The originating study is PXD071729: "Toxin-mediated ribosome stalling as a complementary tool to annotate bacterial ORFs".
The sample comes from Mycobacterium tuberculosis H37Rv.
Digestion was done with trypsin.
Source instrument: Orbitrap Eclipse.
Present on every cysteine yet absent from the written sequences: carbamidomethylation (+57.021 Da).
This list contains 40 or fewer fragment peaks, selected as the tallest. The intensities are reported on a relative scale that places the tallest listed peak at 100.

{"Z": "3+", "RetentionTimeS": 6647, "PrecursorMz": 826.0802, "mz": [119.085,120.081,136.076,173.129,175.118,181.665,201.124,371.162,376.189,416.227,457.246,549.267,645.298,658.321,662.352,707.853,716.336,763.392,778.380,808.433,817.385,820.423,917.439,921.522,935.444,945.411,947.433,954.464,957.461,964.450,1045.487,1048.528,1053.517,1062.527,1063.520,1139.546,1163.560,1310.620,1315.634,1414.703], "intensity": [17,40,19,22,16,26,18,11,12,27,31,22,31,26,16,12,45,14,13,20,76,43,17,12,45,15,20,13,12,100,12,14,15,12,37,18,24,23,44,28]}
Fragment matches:
y9	935.444
y8	820.423
imm. F	120.081
y11	1163.560
y12	1310.620
y5	549.267
y9-H2O	917.439
y6	662.352
y1	175.118
b11	1053.517
y7	763.392
y10	1048.528
b10	954.464
internal IFD	376.189
Sequences that fit:
1. ASSPGESPQLVIFDLDGTLTDSAR - 90%
Modified residues: none; Calculated monoisotopic mass: 2475.2129 Da; Mass error: +2.4 ppm; Explained intensity: 31%; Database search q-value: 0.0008; Protein match: Tyrosine-protein kinase PtkA (ptkA, P9WPI9); Precursor neutral mass: 2475.219 Da; Order not shown by the fragments: A1-L10, T20-A23